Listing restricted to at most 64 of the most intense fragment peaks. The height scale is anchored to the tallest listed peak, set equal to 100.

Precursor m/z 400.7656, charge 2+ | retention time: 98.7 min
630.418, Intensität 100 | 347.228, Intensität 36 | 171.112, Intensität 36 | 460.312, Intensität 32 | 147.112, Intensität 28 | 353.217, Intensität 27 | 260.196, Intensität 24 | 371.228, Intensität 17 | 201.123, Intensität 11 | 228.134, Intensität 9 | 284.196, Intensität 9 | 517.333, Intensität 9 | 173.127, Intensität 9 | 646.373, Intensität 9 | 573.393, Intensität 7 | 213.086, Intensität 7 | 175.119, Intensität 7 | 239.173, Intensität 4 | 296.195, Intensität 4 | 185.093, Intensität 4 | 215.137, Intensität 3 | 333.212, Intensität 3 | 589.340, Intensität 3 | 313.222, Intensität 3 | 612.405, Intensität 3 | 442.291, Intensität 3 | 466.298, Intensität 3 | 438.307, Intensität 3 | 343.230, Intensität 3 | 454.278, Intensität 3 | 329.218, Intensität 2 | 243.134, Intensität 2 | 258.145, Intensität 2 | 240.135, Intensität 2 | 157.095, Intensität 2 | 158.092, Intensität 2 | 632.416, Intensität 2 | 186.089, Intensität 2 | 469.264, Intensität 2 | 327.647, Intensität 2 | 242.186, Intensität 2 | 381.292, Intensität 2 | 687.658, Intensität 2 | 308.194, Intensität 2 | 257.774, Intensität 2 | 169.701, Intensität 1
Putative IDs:
1. GLGILSLK, 0.99
Modifications: none; Calculated monoisotopic mass: 799.5167 Da; Error: -0.1 ppm; Protein: Stalled ribosome sensor GCN1 (GCN1, Q92616); Position in protein: 1407-1414; Order not shown by the fragments: G1-L2
Assigned peaks: [(630.418, "y6"), (347.228, "y3"), (171.112, "b2"), (460.312, "y4"), (147.112, "y1"), (260.196, "y2"), (371.228, "internal-GILS"), (201.123, "internal-LS"), (228.134, "b3"), (284.196, "internal-LGI"), (173.127, "internal-LS-CO"), (573.393, "y5"), (612.405, "y6-H2O"), (329.218, "y3-H2O"), (242.186, "y2-H2O")]

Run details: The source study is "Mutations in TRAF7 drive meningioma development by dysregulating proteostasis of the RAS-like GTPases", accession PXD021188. Source organism: Homo sapiens. Sample details: material: primary meningeal cells; extract: tryptic digest, total proteome. The sample was digested using trypsin. Spectra were acquired on Q Exactive HF.